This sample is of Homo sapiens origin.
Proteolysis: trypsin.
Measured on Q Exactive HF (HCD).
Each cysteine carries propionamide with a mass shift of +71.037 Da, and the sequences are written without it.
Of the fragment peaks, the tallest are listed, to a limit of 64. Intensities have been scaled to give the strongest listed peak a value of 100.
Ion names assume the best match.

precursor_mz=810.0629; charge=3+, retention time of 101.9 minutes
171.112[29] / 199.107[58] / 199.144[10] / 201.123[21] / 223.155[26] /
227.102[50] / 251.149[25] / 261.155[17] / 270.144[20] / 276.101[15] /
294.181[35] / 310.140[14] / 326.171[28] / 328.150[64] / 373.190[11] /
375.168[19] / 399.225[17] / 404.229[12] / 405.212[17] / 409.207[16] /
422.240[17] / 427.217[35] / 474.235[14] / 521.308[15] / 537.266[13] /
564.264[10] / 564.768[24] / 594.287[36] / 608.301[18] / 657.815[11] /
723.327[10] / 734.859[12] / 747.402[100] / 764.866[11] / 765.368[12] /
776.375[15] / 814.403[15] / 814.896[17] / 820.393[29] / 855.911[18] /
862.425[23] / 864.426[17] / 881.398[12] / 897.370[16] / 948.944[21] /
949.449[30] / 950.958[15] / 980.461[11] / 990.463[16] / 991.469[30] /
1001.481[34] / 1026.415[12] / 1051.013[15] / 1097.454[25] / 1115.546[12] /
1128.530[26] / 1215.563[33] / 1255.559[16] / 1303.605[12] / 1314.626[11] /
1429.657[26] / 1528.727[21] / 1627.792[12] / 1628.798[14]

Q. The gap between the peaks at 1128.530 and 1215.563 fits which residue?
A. They sit 87.033 apart, and that matches serine (S) (residue mass 87.032).

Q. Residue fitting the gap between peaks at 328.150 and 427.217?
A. Observed difference: 99.067. Matching residue: valine (V). Residue mass: 99.068.

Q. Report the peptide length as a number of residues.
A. 21 amino acid residues.

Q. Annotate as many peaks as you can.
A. 294.181 [y2 +FK]; 422.240 [y3 +Q]; 521.308 [y4 +V]; 261.155 [y4++]; 747.402 [y6 +PE]; 862.425 [y7 +D]; 991.469 [y8 +E]; 1128.530 [y9 +H]; 564.768 [y9++]; 1215.563 [y10 +S]; 1314.626 [y11 +V]; 657.815 [y11++]; 1429.657 [y12 +D]; 1528.727 [y13 +V]; 764.866 [y13++]; 1627.792 [y14 +V]; 814.403 [y14++]; 950.958 [y16++ +CV]; 1001.481 [y17++ +T]; 1051.013 [y18++ +V]; 1115.546 [y19++ +E]; 776.375 [y20+++ +P]; 199.107 [b2 +TP]; 328.150 [b3 +E]; 427.217 [b4 +V]; 404.229 [y3-H2O]; 405.212 [y3-NH3]; 310.140 [b3-H2O]; 409.207 [b4-H2O]; 171.112 [a2]; 399.225 [a4]; 199.144 [int VV]; 201.123 [int VT]; 227.102 [int PE]; 276.101 [int TC]; 326.171 [int PEV]; 373.190 [int CVV]; 375.168 [int VTC]; 474.235 [int VTCV]; 765.368 [y13++ M+1]; 1628.798 [y14 M+1]

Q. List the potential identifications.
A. TPEVTCVVVDVSHEDPEVQFK (99%)